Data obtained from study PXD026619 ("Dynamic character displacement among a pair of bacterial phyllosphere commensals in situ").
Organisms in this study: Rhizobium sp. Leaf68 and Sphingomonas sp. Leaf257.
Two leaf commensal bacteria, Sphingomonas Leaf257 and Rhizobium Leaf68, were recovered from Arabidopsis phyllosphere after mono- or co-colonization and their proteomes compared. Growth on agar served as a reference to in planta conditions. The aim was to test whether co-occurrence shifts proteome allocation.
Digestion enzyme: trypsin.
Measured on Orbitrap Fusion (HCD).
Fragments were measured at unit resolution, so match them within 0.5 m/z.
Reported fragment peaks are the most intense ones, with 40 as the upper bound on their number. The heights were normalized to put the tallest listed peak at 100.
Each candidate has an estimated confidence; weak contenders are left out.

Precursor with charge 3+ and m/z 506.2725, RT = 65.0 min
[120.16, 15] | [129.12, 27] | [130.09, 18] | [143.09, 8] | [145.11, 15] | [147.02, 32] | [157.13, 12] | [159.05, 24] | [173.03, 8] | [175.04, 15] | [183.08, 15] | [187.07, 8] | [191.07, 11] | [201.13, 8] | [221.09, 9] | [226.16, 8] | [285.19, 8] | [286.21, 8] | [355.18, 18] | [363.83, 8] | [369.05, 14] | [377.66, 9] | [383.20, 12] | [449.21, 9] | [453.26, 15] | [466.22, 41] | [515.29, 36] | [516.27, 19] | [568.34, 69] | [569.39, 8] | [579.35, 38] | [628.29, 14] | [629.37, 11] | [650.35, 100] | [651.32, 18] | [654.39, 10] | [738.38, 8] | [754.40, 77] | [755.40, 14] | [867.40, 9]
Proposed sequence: RQPADWIAIYQR
Assignment confidence: 99%
Modifications: none | Molecular formula: C69H105N21O18 | Mass error: +0.7 ppm | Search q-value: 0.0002 | Residues the ladder does not order: R1-Q2, P3-A4, D5-W6, Y10-Q11
Peak assignments: 129.12: a(1); 143.09: b(2)++; 157.13: y(1)-H2O; 159.05: immonium W; 175.04: y(1); 285.19: b(2) or y(2)-H2O; 377.66: b(6)++; 449.21: y(3)-NH3; 453.26: b(4); 466.22: y(3); 568.34: y(9)++ or b(5); 579.35: y(4); 650.35: y(5); 651.32: y(5) iso1; 754.40: b(6); 755.40: b(6) iso1; 867.40: b(7)